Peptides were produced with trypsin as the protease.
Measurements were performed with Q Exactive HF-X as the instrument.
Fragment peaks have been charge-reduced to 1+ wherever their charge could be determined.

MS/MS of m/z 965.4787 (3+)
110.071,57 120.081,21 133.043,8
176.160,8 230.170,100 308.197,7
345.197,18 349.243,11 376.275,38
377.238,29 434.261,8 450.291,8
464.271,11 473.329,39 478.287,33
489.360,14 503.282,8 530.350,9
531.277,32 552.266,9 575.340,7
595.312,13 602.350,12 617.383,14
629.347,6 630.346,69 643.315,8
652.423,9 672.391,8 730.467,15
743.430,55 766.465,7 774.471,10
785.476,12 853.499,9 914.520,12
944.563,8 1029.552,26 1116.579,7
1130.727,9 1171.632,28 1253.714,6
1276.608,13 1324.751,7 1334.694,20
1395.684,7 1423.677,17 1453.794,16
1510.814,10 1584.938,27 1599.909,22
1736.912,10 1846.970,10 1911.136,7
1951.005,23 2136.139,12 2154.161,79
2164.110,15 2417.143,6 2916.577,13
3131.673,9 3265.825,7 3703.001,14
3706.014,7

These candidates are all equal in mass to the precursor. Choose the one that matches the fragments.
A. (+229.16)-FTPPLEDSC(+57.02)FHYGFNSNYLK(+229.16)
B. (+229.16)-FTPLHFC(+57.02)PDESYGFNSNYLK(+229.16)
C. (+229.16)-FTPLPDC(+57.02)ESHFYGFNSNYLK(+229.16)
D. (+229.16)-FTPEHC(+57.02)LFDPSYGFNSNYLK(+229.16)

(+229.16)-FTPPLEDSC(+57.02)FHYGFNSNYLK(+229.16) (A).

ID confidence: very high, 99%
Annotation: Imm-H = 110.07; Imm-F = 120.08; Imm-C(cam) = 133.04; tag ion = 230.17; int. PPL = 308.20; a1 = 349.24; y1 = 376.28; b1 = 377.24; a2 = 450.29; b2 = 478.29; y2 = 489.36; int. PPLED = 552.27; b3 = 575.34; y3 = 652.42; b4 = 672.39; y4 = 766.47; b5 = 785.48; y5 = 853.50; b6 = 914.52; b7 = 1029.55; b8 = 1116.58; y8 = 1171.63; b9 = 1276.61; y9 = 1334.69; a10 = 1395.68; b10 = 1423.68; y18 = 2417.14